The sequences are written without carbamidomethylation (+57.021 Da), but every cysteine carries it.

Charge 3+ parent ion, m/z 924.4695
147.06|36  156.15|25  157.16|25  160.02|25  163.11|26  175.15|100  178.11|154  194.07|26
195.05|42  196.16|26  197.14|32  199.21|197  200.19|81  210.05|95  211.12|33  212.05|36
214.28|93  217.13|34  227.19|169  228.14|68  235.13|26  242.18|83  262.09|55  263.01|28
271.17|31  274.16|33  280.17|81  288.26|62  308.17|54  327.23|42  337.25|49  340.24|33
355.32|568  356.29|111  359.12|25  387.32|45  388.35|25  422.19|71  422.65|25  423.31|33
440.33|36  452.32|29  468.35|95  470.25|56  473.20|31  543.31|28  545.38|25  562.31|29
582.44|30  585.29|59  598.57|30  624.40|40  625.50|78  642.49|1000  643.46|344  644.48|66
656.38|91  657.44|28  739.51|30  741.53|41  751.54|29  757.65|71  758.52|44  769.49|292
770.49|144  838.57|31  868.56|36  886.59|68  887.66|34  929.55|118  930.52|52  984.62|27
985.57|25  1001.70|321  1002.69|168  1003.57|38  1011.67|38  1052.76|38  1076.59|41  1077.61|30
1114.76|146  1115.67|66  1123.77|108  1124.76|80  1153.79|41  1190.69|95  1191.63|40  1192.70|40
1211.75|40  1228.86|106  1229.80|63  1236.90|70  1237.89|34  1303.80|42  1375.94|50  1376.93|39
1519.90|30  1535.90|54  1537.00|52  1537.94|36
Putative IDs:
#1 IIQIPEKDDAICFNIDEDPGTVLR | very strong, 99%
Error: +0.7 ppm
Matched intensity: 56%
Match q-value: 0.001
Peptide ends: one end was not made by the enzyme
Order taken from the database: P5-D9, C12-F13, G20-T21
Fragment matches: 175.15 is y1, 288.26 is y2, 387.32 is y3, 545.38 is y5, 642.49 is y6, 757.65 is y7, 886.59 is y8, 1001.70 is y9, 1114.76 is y10, 1228.86 is y11, 1535.90 is y13, 227.19 is b2, 355.32 is b3, 468.35 is b4, 1052.76 is b9, 1123.77 is b10, 1236.90 is b11, 625.50 is y6-NH3, 739.51 is y7-H2O, 868.56 is y8-H2O, 199.21 is a2, 327.23 is a3, 356.29 is b3 isotope, 643.46 is y6 isotope, 758.52 is y7 isotope, 887.66 is y8 isotope, 1002.69 is y9 isotope, 1115.67 is y10 isotope, 1124.76 is b10 isotope, 1229.80 is y11 isotope, 1237.89 is b11 isotope, 1537.00 is y13 isotope

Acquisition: Proteins were subjected to digestion with trypsin. Fragmented by HCD. Low-resolution MS/MS; allow 0.5 m/z on fragment masses.